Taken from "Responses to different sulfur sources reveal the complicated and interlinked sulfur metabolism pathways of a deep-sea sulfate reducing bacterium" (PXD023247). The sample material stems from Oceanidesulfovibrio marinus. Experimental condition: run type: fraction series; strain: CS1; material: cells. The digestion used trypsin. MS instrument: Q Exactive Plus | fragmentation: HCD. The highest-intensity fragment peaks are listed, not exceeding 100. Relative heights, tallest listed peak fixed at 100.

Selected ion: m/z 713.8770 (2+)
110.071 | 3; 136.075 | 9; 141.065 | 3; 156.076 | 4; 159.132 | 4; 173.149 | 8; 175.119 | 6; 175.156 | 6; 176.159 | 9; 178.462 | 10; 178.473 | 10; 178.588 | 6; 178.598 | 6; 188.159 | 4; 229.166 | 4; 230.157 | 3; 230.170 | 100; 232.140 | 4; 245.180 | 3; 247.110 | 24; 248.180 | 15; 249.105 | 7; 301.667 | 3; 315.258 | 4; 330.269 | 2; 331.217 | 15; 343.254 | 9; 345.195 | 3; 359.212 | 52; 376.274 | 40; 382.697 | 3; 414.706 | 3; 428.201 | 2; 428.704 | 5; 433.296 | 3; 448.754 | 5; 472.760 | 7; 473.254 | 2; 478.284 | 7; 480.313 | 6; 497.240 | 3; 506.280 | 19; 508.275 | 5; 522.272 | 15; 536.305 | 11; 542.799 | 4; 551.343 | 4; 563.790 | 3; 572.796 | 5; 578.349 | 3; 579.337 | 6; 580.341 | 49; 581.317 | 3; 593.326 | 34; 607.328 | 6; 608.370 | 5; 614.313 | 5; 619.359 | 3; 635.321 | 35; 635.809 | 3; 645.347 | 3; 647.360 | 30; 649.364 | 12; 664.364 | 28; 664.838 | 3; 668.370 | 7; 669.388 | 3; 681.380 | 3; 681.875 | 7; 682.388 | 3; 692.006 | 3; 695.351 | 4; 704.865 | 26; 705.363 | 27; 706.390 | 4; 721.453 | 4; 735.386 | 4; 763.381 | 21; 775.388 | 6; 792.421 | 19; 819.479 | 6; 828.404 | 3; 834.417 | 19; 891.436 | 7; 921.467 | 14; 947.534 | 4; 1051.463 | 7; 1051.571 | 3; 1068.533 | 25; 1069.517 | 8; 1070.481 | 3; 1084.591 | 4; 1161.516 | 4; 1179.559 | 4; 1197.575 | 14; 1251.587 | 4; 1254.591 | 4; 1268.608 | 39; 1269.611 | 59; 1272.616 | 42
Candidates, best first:
1) (+229.16)-EFEQAGC(+57.02)K(+229.16): 99%
Calculated monoisotopic mass: 1425.7328 Da; Share of listed intensity explained: 46%; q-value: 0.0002; Order not fixed by the main ion series: none
Explained peaks:
* 230.170 = whole tag
* 331.217 = a1
* 359.212 = b1
* 376.274 = y1
* 478.284 = a2
* 506.280 = b2
* 536.305 = y2
* 593.326 = y3
* 607.328 = a3
* 635.321 = b3
* 664.364 = y4
* 704.865 = p-H2O(2+)
* 705.363 = p-NH3(2+)
* 735.386 = a4
* 763.381 = b4
* 775.388 = y5-NH3
* 792.421 = y5
* 834.417 = b5
* 891.436 = b6
* 921.467 = y6
* 1051.463 = b7
* 1068.533 = y7
Probably mixed in: (+229.16)-LHQLSAGDK(+229.16), 2+, precursor 713.92. Ions: b2 480.313, b3 608.370, y4 619.359, y5 706.390, b4 721.453, y6 819.479, y7 947.534, b8 1051.571, y8 1084.591